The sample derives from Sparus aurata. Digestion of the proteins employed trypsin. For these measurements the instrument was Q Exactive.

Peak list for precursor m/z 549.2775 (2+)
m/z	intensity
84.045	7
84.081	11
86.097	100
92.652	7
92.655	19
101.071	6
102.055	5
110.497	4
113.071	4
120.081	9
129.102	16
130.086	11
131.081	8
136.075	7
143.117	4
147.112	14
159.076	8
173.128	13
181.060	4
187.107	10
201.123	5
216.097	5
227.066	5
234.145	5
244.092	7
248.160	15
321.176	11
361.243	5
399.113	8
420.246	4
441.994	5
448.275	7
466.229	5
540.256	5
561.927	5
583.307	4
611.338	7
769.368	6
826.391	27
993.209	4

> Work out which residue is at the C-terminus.
Lysine, symbol K.

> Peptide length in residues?
Residue count: 11.

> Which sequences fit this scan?
ASIGGEYVSSK, 99%

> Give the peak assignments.
84.045 immonium E-H2O, 84.081 immonium K-NH3, 86.097 immonium L/I, 102.055 immonium E, 129.102 y1-H2O, 130.086 y1-NH3, 131.081 a2, 136.075 immonium Y, 147.112 y1, 159.076 b2, 173.128 int. SI-CO, 187.107 int. VS, 201.123 int. SI, 234.145 y2, 244.092 int. GGE, 321.176 y3, 420.246 y4, 583.307 y5, 769.368 y7, 826.391 y8

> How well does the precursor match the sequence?
The calculated m/z equals 549.2773; accordingly, the error equals +0.4 ppm.